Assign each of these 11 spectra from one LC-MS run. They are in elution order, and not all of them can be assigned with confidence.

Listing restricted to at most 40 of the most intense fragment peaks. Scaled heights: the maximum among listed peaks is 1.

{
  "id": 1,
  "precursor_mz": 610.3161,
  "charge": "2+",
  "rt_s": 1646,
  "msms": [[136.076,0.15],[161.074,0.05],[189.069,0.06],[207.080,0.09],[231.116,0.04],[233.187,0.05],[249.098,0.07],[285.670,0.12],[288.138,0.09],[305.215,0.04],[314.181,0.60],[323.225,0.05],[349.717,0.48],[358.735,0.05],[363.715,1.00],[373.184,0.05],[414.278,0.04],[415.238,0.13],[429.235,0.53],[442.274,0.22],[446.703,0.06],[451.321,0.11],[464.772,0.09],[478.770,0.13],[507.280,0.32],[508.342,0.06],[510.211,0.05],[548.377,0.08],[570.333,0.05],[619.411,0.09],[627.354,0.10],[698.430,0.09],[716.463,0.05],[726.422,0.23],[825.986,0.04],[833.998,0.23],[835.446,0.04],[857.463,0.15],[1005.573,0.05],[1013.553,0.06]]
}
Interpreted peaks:
| m/z | ion |
|---|---|
| 207.080 | y2 +MG |
| 442.274 | b1 +(tmtpro)-H |
| 570.333 | b2 +Q |
| 627.354 | b3 +G |
| 726.422 | b4 +V |
| 363.715 | b4(2+) |
| 857.463 | b5 +M |
| 429.235 | b5(2+) |
| 478.770 | b6(2+) +V |
| 1013.553 | b7 +G |
| 507.280 | b7(2+) |
| 189.069 | y2-H2O |
| 414.278 | a1 |
| 698.430 | a4 |
| 231.116 | VM internal |
| 288.138 | GVM internal |
| 305.215 | cleaved tag |
Interpretation: (tmtpro)-HQGVMVGMG
Confidence: firm, 99%

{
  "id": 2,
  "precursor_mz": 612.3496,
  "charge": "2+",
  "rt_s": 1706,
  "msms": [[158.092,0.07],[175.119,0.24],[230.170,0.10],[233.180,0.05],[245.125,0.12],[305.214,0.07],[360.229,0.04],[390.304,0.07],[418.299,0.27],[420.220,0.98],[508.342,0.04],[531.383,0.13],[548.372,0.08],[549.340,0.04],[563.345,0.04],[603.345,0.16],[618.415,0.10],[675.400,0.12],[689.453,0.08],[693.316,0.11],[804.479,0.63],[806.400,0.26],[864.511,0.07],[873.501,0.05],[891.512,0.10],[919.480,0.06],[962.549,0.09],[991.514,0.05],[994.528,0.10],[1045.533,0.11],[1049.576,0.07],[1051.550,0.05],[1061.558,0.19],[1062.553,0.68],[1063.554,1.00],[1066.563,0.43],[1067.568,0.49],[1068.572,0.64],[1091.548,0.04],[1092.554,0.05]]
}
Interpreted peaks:
| m/z | ion |
|---|---|
| 175.119 | y1 +R |
| 420.220 | y4 +SAS |
| 693.316 | y7 +SAD |
| 806.400 | y8 +L |
| 418.299 | b1 +(tmtpro)-L |
| 531.383 | b2 +L |
| 618.415 | b3 +S |
| 689.453 | b4 +A |
| 804.479 | b5 +D |
| 891.512 | b6 +S |
| 962.549 | b7 +A |
| 1049.576 | b8 +S |
| 158.092 | y1-NH3 |
| 245.125 | y2-NH3 |
| 873.501 | b6-H2O |
| 390.304 | a1 |
| 603.345 | precursor-H2O(2+) |
| 305.214 | cleaved tag |
Interpretation: (tmtpro)-LLSADSASR
Confidence: firm, 99%

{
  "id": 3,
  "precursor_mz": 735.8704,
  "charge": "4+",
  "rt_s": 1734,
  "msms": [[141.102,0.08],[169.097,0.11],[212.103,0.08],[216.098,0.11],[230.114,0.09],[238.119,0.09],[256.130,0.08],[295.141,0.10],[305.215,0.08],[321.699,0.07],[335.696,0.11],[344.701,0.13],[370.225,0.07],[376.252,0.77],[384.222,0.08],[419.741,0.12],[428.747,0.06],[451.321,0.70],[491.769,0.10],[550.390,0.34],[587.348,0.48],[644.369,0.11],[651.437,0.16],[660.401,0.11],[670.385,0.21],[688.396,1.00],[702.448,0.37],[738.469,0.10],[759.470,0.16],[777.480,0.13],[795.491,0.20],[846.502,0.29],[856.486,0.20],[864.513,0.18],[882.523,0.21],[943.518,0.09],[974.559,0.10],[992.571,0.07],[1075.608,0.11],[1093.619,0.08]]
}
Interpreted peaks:
| m/z | ion |
|---|---|
| 451.321 | y1 +K(tmtpro) |
| 550.390 | y2 +V |
| 651.437 | y3 +T |
| 738.469 | y4 +S |
| 795.491 | y5 +G |
| 864.513 | y6 +S(-h2o) |
| 992.571 | y7 +Q |
| 1093.619 | y8 +T |
| 376.252 | b1 +(tmtpro)-A |
| 587.348 | b3 +PN |
| 688.396 | b4 +T |
| 856.486 | b6 +PA |
| 943.518 | b7 +S |
| 777.480 | y5-H2O |
| 846.502 | y6-H2O |
| 974.559 | y7-H2O |
| 1075.608 | y8-H2O |
| 670.385 | b4-H2O |
| 660.401 | a4 |
| 141.102 | PA-CO internal |
| 169.097 | PA internal |
| 212.103 | PN internal |
| 216.098 | NT internal |
| 230.114 | QT internal |
| 238.119 | PAS-H2O internal |
| 256.130 | PAS internal |
| 305.215 | cleaved tag |
Interpretation: (tmtpro)-APNTPASGANGDGSMSQTQS(-h2o)GSTVK(tmtpro)
Confidence: speculative, 30%
Not ruled out: (tmtpro)-APNTPASGANGDGSMSQT(-h2o)QSGSTVK(tmtpro) (speculative, 5%)

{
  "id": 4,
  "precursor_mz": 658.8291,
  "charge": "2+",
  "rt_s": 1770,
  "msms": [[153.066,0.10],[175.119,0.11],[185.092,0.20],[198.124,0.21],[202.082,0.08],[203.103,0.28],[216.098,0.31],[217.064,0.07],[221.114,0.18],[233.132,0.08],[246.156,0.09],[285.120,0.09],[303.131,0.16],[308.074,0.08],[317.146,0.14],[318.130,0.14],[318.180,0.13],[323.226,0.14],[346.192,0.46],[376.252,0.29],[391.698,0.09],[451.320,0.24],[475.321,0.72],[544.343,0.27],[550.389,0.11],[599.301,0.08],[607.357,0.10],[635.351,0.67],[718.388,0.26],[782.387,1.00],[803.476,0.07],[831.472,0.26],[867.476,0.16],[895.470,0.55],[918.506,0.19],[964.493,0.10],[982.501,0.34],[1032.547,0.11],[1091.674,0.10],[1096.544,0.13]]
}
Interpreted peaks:
| m/z | ion |
|---|---|
| 221.114 | y2 +TT |
| 376.252 | b1 +(tmtpro)-A |
| 475.321 | b2 +V |
| 635.351 | b3 +C(cam) |
| 782.387 | b4 +M(ox) |
| 895.470 | b5 +L |
| 982.501 | b6 +S |
| 1096.544 | b7 +N |
| 203.103 | y2-H2O |
| 317.146 | y3-H2O |
| 318.130 | y3-NH3 |
| 718.388 | b4-CH4SO |
| 831.472 | b5-CH4SO |
| 918.506 | b6-CH4SO |
| 964.493 | b6-H2O |
| 1032.547 | b7-CH4SO |
| 607.357 | a3 |
| 867.476 | a5 |
| 202.082 | SN internal |
| 216.098 | NT internal |
| 285.120 | SNT-H2O internal |
| 303.131 | SNT internal |
| 308.074 | C(cam)M(ox) internal |
Interpretation: (tmtpro)-AVC(cam)M(ox)LSNTT
Confidence: firm, 99%

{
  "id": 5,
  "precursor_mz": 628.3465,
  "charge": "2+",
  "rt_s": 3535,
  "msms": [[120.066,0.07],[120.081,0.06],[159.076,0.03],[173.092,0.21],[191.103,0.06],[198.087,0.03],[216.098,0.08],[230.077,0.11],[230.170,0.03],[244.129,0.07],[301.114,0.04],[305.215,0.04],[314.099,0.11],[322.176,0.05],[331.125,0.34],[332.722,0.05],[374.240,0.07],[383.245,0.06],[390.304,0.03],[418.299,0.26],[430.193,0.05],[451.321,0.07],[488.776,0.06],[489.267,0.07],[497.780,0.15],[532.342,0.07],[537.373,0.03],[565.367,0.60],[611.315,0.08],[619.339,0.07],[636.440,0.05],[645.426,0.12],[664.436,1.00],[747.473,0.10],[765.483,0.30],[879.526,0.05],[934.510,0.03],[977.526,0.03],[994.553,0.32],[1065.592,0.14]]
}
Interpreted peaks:
| m/z | ion |
|---|---|
| 120.066 | y1 +T |
| 191.103 | y2 +A |
| 418.299 | b1 +(tmtpro)-L |
| 565.367 | b2 +F |
| 664.436 | b3 +V |
| 765.483 | b4 +T |
| 879.526 | b5 +N |
| 994.553 | b6 +D |
| 1065.592 | b7 +A |
| 173.092 | y2-H2O |
| 244.129 | y3-H2O |
| 747.473 | b4-H2O |
| 977.526 | b6-NH3 |
| 390.304 | a1 |
| 537.373 | a2 |
| 636.440 | a3 |
| 619.339 | precursor-H2O(2+) |
| 198.087 | TN-H2O internal |
| 216.098 | TN internal |
| 230.077 | ND internal |
| 301.114 | NDA internal |
| 331.125 | TND internal |
| 430.193 | VTND internal |
| 120.081 | imm(F) |
| 305.215 | cleaved tag |
Interpretation: (tmtpro)-LFVTNDAAT
Confidence: firm, 99%

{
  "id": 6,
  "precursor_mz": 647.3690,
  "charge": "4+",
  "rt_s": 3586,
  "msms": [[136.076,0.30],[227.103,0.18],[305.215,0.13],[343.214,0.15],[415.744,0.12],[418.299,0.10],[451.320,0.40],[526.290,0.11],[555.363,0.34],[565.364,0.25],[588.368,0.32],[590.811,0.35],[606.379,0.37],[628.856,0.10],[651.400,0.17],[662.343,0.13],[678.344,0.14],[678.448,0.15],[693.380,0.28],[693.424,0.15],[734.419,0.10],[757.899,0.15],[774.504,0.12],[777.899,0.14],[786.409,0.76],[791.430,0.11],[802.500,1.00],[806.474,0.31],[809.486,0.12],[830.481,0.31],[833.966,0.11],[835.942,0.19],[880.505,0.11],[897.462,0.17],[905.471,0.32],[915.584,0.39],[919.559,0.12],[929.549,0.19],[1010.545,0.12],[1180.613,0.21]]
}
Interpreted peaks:
| m/z | ion |
|---|---|
| 451.320 | y1 +K(tmtpro) |
| 693.424 | y3 +NQ |
| 830.481 | y4 +H |
| 415.744 | y4(2+) |
| 929.549 | y5 +V |
| 628.856 | y8(2+) +NNV |
| 693.380 | y9(2+) +E |
| 757.899 | y10(2+) +E |
| 786.409 | y11(2+) +G |
| 835.942 | y12(2+) +V |
| 418.299 | b1 +(tmtpro)-I |
| 606.379 | b3 +TS |
| 802.500 | b5 +PV |
| 915.584 | b6 +L |
| 777.899 | y11-NH3(2+) |
| 588.368 | b3-H2O |
| 774.504 | a5 |
| 305.215 | cleaved tag |
Interpretation: (tmtpro)-ITSPVLVGEENNVVHNQK(tmtpro) via the M+1 peak
Confidence: firm, 99%

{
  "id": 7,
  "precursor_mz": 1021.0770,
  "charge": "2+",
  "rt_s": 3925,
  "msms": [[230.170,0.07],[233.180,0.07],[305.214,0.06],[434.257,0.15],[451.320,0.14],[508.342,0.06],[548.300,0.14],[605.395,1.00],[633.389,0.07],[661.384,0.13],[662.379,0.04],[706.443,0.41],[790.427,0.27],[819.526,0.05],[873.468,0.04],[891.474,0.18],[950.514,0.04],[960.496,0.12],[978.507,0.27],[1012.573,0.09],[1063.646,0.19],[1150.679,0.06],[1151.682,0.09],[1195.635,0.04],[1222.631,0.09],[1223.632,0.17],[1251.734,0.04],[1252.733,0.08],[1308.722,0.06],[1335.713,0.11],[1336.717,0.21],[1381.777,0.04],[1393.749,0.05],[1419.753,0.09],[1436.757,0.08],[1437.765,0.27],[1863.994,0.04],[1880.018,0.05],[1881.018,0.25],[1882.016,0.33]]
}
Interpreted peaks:
| m/z | ion |
|---|---|
| 451.320 | y1 +K(tmtpro) |
| 508.342 | y2 +G |
| 605.395 | y3 +P |
| 706.443 | y4 +T |
| 819.526 | y5 +I |
| 1063.646 | y7 +PF |
| 1150.679 | y8 +S |
| 1251.734 | y9 +T |
| 434.257 | b1 +(tmtpro)-E |
| 548.300 | b2 +N |
| 661.384 | b3 +L |
| 790.427 | b4 +E |
| 891.474 | b5 +T |
| 978.507 | b6 +S |
| 1222.631 | b8 +PF |
| 1335.713 | b9 +I |
| 1436.757 | b10 +T |
| 873.468 | b5-H2O |
| 960.496 | b6-H2O |
| 633.389 | a3 |
| 950.514 | a6 |
| 1012.573 | precursor-NH3(2+) |
| 305.214 | cleaved tag |
Interpretation: (tmtpro)-ENLETSPFITPGK(tmtpro)
Confidence: firm, 99%

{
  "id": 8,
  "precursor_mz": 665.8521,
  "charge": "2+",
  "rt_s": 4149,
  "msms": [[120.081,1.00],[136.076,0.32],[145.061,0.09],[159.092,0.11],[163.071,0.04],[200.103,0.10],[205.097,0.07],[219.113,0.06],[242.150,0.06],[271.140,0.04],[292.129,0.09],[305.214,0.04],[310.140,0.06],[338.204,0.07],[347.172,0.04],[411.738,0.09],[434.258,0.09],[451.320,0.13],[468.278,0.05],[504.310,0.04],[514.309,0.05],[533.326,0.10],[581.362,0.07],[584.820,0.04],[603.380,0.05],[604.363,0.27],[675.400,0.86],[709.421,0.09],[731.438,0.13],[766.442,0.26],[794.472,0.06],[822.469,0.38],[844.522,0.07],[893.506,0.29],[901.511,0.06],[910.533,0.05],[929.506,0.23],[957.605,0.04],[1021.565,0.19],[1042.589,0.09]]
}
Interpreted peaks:
| m/z | ion |
|---|---|
| 163.071 | y2 +GS |
| 310.140 | y3 +F |
| 434.258 | b1 +(tmtpro)-E |
| 533.326 | b2 +V |
| 604.363 | b3 +A |
| 675.400 | b4 +A |
| 822.469 | b5 +F |
| 893.506 | b6 +A |
| 1021.565 | b7 +Q |
| 145.061 | y2-H2O |
| 292.129 | y3-H2O |
| 794.472 | a5 |
| 200.103 | AQ internal |
| 205.097 | FG internal |
| 219.113 | AF internal |
| 242.150 | VAA internal |
| 347.172 | FAQ internal |
| 120.081 | imm(F) |
| 305.214 | cleaved tag |
Interpretation: (tmtpro)-EVAAFAQFGS
Confidence: firm, 99%

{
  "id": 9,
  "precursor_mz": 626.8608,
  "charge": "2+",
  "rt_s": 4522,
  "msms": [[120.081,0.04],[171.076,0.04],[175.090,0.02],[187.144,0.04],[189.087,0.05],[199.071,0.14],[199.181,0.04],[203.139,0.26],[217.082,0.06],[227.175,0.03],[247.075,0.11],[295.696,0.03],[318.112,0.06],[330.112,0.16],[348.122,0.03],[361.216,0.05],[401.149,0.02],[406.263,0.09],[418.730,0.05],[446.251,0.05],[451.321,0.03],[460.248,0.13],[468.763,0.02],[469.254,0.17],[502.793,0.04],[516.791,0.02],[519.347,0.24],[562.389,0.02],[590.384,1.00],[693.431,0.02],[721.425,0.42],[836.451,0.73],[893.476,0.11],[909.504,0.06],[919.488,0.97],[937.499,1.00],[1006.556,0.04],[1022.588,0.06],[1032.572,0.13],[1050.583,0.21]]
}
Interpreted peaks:
| m/z | ion |
|---|---|
| 203.139 | y2 +LA |
| 406.263 | b1 +(tmtpro)-T |
| 519.347 | b2 +L |
| 590.384 | b3 +A |
| 721.425 | b4 +M |
| 836.451 | b5 +D |
| 937.499 | b6 +T |
| 1050.583 | b7 +I |
| 919.488 | b6-H2O |
| 1032.572 | b7-H2O |
| 562.389 | a3 |
| 693.431 | a4 |
| 909.504 | a6 |
| 1022.588 | a7 |
| 189.087 | DT-CO internal |
| 199.071 | DT-H2O internal |
| 199.181 | IL-CO internal |
| 217.082 | DT internal |
| 227.175 | IL internal |
| 247.075 | MD internal |
| 318.112 | AMD internal |
| 330.112 | MDT-H2O internal |
| 348.122 | MDT internal |
Interpretation: (tmtpro)-TLAMDTILA
Confidence: firm, 99%

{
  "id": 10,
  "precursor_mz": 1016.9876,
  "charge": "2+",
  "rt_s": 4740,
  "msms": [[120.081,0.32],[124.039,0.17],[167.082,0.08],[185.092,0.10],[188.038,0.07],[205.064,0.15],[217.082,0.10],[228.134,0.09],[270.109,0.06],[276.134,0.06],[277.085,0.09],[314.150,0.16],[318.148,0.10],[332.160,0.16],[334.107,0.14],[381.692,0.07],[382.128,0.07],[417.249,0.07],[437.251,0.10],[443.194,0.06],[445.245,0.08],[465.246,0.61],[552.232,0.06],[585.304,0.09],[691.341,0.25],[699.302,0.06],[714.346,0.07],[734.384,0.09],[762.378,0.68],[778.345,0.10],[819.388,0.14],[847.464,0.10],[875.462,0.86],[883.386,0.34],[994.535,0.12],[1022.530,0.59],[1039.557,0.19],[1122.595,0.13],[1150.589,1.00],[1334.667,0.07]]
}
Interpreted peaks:
| m/z | ion |
|---|---|
| 382.128 | y3 +M(ox)ES |
| 552.232 | y5 +LG |
| 699.302 | y6 +F |
| 883.386 | y8 +PS |
| 465.246 | b1 +(tmtpro)-C(cam) |
| 691.341 | b3 +PE |
| 762.378 | b4 +A |
| 875.462 | b5 +L |
| 1022.530 | b6 +F |
| 1150.589 | b7 +Q |
| 1334.667 | b9 +PS |
| 217.082 | y2-H2O |
| 819.388 | y8-CH4SO |
| 437.251 | a1 |
| 734.384 | a4 |
| 847.464 | a5 |
| 994.535 | a6 |
| 1122.595 | a7 |
| 167.082 | PS-H2O internal |
| 185.092 | PS internal |
| 205.064 | GM(ox) internal |
| 276.134 | FQ internal |
| 277.085 | M(ox)E internal |
| 314.150 | PSF-H2O internal |
| 318.148 | LGM(ox) internal |
| 332.160 | PSF internal |
| 334.107 | GM(ox)E internal |
| 445.245 | PSFL internal |
| 120.081 | imm(F) |
Interpretation: (tmtpro)-C(cam)PEALFQPSFLGM(ox)ES
Confidence: firm, 99%

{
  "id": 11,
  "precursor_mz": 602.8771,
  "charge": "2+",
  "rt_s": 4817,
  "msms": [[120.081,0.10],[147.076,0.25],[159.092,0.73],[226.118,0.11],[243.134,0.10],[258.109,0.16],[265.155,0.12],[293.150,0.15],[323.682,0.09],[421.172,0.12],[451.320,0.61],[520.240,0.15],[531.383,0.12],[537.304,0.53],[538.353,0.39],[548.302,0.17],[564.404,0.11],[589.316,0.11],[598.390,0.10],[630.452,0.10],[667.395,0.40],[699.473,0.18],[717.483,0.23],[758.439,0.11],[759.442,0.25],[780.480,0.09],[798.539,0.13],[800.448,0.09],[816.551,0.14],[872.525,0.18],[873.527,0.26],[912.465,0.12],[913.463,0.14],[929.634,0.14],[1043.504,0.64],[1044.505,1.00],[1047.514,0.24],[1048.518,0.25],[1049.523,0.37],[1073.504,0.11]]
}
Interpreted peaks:
| m/z | ion |
|---|---|
| 147.076 | y1 +Q |
| 531.383 | b2 +(tmtpro)-LL |
| 630.452 | b3 +V |
| 717.483 | b4 +S |
| 816.551 | b5 +V |
| 929.634 | b6 +L |
| 258.109 | y2-H2O |
| 699.473 | b4-H2O |
| 798.539 | b5-H2O |
Interpretation: (tmtpro)-LLVSVLEQ
Confidence: firm, 99%

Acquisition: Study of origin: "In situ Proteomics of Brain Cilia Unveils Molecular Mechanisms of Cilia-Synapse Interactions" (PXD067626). Derived from Mus musculus. Proximity biotinylation with an Arl13b-TurboID knock-in mouse was used to map the proteome of primary cilia in brain and compare it with kidney cilia. Streptavidin-enriched biotinylated proteins from TurboID and control tissues were quantified by multiplexed TMTpro proteomics after high-pH fractionation. Experimental condition: extract: streptavidin-enriched biotinylated proteins; fraction: fraction 6. Proteins were proteolysed with trypsin. Note that fragmentation was by HCD.